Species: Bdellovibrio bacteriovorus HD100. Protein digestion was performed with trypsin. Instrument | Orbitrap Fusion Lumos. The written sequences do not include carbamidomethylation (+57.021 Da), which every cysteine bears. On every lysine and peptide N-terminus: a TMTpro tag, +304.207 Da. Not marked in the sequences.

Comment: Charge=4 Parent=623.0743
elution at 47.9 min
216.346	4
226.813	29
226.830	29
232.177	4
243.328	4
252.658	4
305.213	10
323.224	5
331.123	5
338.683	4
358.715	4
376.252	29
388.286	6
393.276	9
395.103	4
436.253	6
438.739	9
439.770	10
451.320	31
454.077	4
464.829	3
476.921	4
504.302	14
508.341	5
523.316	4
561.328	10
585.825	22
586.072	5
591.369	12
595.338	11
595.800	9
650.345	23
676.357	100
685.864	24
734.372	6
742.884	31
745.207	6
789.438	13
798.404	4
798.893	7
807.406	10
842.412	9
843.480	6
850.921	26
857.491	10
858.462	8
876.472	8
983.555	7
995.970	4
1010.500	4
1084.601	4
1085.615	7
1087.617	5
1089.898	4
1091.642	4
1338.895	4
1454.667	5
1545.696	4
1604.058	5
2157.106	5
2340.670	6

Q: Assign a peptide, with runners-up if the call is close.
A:
- AQGDISENAEYEAAKER (confidence 0.99)

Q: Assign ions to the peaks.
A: 439.770 [y5^2+] | 585.825 [y7^2+] | 650.345 [y8^2+] | 685.864 [y9^2+] | 742.884 [y10^2+] | 807.406 [y11^2+] | 850.921 [y12^2+] | 376.252 [b1] | 561.328 [b3] | 676.357 [b4] | 789.438 [b5] | 876.472 [b6] | 734.372 [y10-NH3^2+] | 798.404 [y11-H2O^2+] | 798.893 [y11-NH3^2+] | 842.412 [y12-NH3^2+] | 858.462 [b6-H2O] | 331.123 [internal SEN] | 305.213 [whole tag]

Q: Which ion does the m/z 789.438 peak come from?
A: For m/z 789.438, the assignment is b5: the first 5 residues (AQGDI), charge 1+.

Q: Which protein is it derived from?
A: Transcription elongation factor GreA (greA, Q6ML22), residues 43 to 59.